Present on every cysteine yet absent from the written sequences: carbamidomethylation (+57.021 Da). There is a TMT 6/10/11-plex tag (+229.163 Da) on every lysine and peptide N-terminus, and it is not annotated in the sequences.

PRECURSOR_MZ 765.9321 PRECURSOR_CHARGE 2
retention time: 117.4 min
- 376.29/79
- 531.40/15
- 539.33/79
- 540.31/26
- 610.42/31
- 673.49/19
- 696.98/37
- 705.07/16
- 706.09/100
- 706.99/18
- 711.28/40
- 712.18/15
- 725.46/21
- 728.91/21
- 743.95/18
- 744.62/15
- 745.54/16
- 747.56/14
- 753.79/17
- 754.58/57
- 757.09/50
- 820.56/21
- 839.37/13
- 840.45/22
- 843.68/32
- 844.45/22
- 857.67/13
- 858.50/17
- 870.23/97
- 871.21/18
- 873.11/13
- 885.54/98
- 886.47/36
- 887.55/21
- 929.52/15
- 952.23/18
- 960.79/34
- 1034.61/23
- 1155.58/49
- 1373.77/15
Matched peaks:
- 376.29: y1 +K
- 711.28: y4 +YGD
- 858.50: y5 +F
- 929.52: y6 +A
- 531.40: b3 +SLT
- 673.49: b5 +AA
- 820.56: b6 +F
- 1155.58: b9 +YGD
- 840.45: y5-H2O
- 757.09: p-H2O²⁺
- 712.18: y4 isotope
Suggested sequence: SLTAAFYGDK
Estimated probability: 99%
Explained intensity: 27%
Bond coverage: 5 of 9
Source protein: Bridge-like lipid transfer protein family member 1 (BLTP1, Q2LD37)
Position in protein: 1323-1332

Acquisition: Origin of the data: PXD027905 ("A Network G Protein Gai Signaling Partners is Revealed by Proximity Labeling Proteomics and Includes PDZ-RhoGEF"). The biological material was derived from Homo sapiens. Protease used: trypsin. Mass spectrometer: Orbitrap Fusion. Fragmentation method: CID. Fragment tolerance: 0.5 m/z.